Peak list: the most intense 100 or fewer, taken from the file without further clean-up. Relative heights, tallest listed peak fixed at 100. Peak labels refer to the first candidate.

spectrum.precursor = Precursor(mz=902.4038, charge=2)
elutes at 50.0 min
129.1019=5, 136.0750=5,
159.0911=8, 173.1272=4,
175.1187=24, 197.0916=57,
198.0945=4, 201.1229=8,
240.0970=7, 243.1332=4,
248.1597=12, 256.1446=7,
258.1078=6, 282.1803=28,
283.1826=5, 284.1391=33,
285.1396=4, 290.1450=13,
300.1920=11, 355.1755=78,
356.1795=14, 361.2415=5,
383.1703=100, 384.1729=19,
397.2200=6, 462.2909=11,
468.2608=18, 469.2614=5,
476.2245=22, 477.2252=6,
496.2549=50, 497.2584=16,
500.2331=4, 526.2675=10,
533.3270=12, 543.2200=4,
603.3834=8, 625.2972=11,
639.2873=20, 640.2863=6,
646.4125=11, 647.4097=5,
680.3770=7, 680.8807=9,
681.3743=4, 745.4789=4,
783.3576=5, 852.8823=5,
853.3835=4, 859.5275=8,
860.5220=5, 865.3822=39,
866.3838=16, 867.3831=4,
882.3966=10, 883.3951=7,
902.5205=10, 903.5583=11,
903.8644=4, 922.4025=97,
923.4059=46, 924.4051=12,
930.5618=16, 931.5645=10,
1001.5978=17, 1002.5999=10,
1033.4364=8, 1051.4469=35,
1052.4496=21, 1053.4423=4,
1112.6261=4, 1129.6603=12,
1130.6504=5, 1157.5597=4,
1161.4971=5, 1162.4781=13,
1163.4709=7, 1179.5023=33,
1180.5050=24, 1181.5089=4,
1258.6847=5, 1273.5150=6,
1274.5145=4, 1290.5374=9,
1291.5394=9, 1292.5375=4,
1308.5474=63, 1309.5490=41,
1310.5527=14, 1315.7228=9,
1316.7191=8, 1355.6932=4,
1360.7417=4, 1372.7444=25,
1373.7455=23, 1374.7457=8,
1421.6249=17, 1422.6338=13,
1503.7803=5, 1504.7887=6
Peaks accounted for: 136.0750 imm(Y), 159.0911 imm(W), 175.1187 y1, 240.0970 int(EQ-H2O), 256.1446 int(PW-CO), 258.1078 int(EQ), 284.1391 int(PW), 285.1396 int(PW) iso1, 290.1450 y2, 468.2608 a4, 469.2614 a4 iso1, 476.2245 y3, 477.2252 y3 iso1, 496.2549 b4, 497.2584 b4 iso1, 625.2972 b5, 639.2873 y4, 640.2863 y4 iso1, 865.3822 y6, 866.3838 y6 iso1, 867.3831 y6 iso2, 882.3966 b7, 883.3951 b7 iso1, 922.4025 y7, 923.4059 y7 iso1, 924.4051 y7 iso2, 1033.4364 y8-H2O, 1051.4469 y8, 1052.4496 y8 iso1, 1161.4971 y9-H2O, 1162.4781 y9-NH3, 1179.5023 y9, 1180.5050 y9 iso1, 1181.5089 y9 iso2, 1290.5374 y10-H2O, 1291.5394 y10-H2O iso1, 1292.5375 y10-H2O iso2, 1308.5474 y10, 1309.5490 y10 iso1, 1310.5527 y10 iso2
Match: (ac)-APWVEQEGPEYWDR, 99%
Monoisotopic mass: 1802.7900 Da
Share of listed intensity explained: 52%
Bonds covered: 9 of 13
Source protein: HLA class I histocompatibility antigen, C alpha chain (HLA-C, P10321)
Position in protein: 73-86
Order not fixed by the main ion series: A1-V4, P9-E10

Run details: Taxonomy: Homo sapiens. Digest: trypsin. The data were collected using HCD fragmentation.